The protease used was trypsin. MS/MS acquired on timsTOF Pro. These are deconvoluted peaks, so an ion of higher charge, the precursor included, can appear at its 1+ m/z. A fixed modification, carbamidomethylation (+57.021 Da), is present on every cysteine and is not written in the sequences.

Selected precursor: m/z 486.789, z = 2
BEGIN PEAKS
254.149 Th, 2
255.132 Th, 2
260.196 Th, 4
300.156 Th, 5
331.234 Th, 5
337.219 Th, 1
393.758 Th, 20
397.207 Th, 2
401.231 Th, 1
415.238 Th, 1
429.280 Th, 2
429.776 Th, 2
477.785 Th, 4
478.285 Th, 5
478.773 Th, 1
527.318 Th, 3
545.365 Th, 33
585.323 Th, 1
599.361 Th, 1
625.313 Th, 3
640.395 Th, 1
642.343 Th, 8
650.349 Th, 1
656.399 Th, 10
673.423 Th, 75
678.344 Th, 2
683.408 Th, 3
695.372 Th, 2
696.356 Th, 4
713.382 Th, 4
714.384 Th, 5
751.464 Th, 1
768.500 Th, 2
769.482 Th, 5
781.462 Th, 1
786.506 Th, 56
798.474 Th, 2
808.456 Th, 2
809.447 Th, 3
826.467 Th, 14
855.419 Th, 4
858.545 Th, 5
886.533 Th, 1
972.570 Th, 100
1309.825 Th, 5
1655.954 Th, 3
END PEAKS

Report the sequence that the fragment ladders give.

Precursor m/z 486.789, charge 2+, neutral mass 971.563 Da.

y ladder as read from the C-terminus, with water plus a proton (19.018) as the base:
y2 260.196: +241.178 = a gap that may be K + L/I (this step gives no order)
y3 331.234: +71.038 = A
y(n) 545.365: +214.131 = a gap that may be L/I + T (this step gives no order)
y(n) 673.423: +128.058 = Q
y(n) 786.506: +113.083 = L/I
How far from the last y ion to MH+? 186.06 = a gap that may be W, or A + D, or E + G (this step gives no order)

b series, reading in from the N-terminus, initial value a proton (1.007):
b(n) 300.156: +299.149 = a gap that may be L/I + W (this step gives no order)
b(n) 642.343: +342.187 = a gap that may be R + W (this step gives no order)
b(n) 713.382: +71.039 = A
b(n) 826.467: +113.085 = L/I
From the end of the b ladder to the whole peptide (MH+, less water): 128.09 = K

So far the sequence reads [gap 186.06]LQ[gap 214.131]ALK, with masses in place of the unread parts. Read L as L or I.

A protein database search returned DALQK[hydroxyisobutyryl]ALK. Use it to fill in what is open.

186.06: DA, 186.064 by calculation
214.131: K[hydroxyisobutyryl], 214.132 by calculation
Peptide mass: 971.565 Da (calculated).

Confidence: 0.90
Matched peaks: 260.196: y(2) | 331.234: y(3) | 545.365: y(4) | 673.423: y(5) | 337.219: y(5)++ | 786.506: y(6) | 393.758: y(6)++ | 429.280: y(7)++ | 300.156: b(3) | 642.343: b(5) | 713.382: b(6) | 826.467: b(7) | 656.399: y(5)-NH3 | 769.482: y(6)-NH3 | 625.313: b(5)-NH3 | 695.372: b(6)-H2O | 696.356: b(6)-NH3 | 808.456: b(7)-H2O | 809.447: b(7)-NH3 | 798.474: a(7) | 477.785: p-H2O++ | 972.570: p | 527.318: int. ALQK[hydroxyisobutyryl]